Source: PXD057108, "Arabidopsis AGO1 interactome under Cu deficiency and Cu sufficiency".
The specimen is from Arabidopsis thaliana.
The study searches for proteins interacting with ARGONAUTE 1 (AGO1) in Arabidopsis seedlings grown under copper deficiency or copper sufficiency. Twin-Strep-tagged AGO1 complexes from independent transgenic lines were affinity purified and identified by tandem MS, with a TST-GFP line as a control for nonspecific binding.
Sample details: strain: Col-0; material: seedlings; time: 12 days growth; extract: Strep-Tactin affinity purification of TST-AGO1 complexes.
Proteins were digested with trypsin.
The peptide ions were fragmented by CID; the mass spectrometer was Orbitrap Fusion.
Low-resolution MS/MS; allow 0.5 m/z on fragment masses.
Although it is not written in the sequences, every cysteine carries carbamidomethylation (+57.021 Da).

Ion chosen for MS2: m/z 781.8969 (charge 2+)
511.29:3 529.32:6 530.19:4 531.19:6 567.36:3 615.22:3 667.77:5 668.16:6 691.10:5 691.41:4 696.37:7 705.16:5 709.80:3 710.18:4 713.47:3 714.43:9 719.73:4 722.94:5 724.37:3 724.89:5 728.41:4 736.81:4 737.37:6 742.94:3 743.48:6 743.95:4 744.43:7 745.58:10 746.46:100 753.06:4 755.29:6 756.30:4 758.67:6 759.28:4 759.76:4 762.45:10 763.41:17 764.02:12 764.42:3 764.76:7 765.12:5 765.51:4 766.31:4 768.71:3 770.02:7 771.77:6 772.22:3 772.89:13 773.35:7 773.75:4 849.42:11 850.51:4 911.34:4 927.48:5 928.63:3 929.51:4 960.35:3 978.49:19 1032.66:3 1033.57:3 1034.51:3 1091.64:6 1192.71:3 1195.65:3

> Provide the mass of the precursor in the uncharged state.
First m/z − 1.00728, then × 2: 1561.779 Da.

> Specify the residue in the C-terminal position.
Arginine, symbol R.

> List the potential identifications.
GSLLTLESACNELR, probability 0.99

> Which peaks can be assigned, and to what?
567.36 b6-H2O | 691.41 y5 | 696.37 b7-H2O | 714.43 b7 | 762.45 y6 | 772.89 precursor-H2O 2+ | 849.42 y7 | 850.51 y7 M+1 | 978.49 y8 | 1032.66 b10 | 1091.64 y9

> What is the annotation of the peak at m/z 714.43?
At m/z 714.43 the ion is b7, which denotes the first 7 residues (GSLLTLE), charge 1+.

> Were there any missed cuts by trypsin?
Missed sites: 0.

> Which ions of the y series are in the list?
y5, y6, y7, y8 and y9.